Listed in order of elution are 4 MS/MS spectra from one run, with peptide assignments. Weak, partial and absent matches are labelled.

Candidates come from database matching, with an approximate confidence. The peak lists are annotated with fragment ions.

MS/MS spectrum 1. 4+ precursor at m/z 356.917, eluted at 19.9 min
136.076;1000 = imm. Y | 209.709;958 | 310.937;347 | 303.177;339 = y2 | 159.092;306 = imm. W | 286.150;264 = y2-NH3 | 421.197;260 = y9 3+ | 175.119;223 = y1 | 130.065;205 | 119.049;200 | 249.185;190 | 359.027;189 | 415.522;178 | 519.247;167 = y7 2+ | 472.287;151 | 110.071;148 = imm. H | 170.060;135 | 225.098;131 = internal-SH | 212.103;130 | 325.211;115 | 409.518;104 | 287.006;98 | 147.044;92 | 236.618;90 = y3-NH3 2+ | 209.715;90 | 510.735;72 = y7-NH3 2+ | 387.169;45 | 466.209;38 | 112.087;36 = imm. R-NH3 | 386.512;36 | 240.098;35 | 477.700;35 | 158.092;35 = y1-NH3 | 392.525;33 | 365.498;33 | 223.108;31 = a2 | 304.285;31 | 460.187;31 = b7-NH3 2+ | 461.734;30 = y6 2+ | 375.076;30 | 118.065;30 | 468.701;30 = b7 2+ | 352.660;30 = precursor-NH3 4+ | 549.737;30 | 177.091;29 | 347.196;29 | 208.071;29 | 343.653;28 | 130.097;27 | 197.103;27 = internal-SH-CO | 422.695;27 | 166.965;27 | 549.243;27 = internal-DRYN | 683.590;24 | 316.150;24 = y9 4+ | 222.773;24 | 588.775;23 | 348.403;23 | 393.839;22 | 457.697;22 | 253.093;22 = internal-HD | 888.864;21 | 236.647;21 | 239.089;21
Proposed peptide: YSHDRYNWQR
Confidence in the match: 99%
Modifications: none; Calculated monoisotopic mass: 1423.6381 Da; Observed mass: 1423.639 Da

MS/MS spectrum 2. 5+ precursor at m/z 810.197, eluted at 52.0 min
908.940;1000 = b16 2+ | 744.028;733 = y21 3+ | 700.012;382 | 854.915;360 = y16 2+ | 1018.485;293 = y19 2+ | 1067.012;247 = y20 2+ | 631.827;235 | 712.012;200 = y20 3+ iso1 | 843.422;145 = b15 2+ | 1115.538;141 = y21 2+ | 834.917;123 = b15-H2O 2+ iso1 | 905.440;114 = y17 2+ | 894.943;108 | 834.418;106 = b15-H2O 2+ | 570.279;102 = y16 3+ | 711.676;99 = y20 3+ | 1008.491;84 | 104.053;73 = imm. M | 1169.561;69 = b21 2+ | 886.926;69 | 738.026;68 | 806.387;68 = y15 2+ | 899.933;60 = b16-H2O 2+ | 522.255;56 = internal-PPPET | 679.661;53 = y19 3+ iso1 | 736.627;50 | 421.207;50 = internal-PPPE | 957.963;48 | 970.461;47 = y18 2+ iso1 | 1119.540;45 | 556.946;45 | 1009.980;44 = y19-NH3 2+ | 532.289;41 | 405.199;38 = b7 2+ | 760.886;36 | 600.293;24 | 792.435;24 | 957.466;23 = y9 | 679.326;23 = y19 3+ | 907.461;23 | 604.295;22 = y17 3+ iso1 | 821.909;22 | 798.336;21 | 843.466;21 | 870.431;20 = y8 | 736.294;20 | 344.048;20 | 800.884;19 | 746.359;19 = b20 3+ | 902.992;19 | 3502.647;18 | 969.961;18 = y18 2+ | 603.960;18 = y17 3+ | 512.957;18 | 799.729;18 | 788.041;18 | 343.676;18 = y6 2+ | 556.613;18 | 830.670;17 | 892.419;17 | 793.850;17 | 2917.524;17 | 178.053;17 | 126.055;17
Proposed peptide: SPRPQQDPARPQEPTMPPPETPSEGRQPSPSPSPTER at M+1
Confidence in the match: 90%
Modifications: none; Calculated monoisotopic mass: 4044.9348 Da; Observed mass: 4045.949 Da (M+1 peak)

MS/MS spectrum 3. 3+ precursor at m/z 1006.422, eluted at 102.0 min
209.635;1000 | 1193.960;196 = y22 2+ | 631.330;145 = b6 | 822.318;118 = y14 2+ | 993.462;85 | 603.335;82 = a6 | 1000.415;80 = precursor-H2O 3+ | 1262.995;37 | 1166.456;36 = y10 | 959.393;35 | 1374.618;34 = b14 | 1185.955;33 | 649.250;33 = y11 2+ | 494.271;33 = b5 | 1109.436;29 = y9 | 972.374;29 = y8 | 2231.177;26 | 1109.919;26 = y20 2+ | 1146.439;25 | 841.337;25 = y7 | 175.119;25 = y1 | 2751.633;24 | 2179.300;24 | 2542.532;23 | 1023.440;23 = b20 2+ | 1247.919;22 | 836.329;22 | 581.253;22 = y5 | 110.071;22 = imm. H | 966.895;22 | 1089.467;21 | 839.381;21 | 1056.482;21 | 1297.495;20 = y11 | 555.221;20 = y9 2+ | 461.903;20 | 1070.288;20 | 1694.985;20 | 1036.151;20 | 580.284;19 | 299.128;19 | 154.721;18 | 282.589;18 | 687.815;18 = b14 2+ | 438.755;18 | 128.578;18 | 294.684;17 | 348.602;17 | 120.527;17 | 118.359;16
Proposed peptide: AALTHHPAAMSN(+0.98)GNMNTMGHMMEMMGSR
Confidence in the match: 45%
Runners-up: AALTHHPAAMSNGN(+0.98)MNTMGHMMEMMGSR (40%)
Observed mass: 3016.244 Da

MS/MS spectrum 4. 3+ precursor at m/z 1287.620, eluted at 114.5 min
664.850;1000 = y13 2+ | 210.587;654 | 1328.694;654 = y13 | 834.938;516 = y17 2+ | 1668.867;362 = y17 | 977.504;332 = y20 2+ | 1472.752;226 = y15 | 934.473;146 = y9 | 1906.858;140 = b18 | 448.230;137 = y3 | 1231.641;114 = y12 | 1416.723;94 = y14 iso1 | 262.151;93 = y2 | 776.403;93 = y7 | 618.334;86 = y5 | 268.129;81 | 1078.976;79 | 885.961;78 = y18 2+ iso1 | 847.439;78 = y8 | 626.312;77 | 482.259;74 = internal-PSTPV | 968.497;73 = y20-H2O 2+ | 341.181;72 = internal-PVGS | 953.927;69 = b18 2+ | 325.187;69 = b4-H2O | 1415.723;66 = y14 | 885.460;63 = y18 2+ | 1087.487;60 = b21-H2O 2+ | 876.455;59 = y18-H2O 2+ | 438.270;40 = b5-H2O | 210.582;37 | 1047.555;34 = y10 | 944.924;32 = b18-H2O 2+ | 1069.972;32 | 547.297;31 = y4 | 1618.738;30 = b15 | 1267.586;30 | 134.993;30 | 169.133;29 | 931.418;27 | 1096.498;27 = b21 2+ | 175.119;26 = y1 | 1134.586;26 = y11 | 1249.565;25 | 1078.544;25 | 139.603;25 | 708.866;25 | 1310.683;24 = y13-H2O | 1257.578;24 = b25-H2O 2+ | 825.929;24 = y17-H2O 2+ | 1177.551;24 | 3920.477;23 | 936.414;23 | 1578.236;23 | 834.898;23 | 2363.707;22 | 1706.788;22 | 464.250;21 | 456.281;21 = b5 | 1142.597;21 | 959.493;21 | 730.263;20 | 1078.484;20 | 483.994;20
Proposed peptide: ALASIYSPDHTNNSFSSNPSTPVGSPPSLSAGTAVWSR at M+1
Confidence in the match: 90%
Modifications: none; Calculated monoisotopic mass: 3858.8449 Da; Observed mass: 3859.838 Da (M+1 peak)

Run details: This sample is of Homo sapiens origin. Recorded for this sample: strain: U2OS; material: cells; extract: SUMO-modified peptides enriched; method: Q Exactive HF, unfractionated; fraction: unfractionated. Proteolytic enzyme: trypsin. Fragmentation: HCD.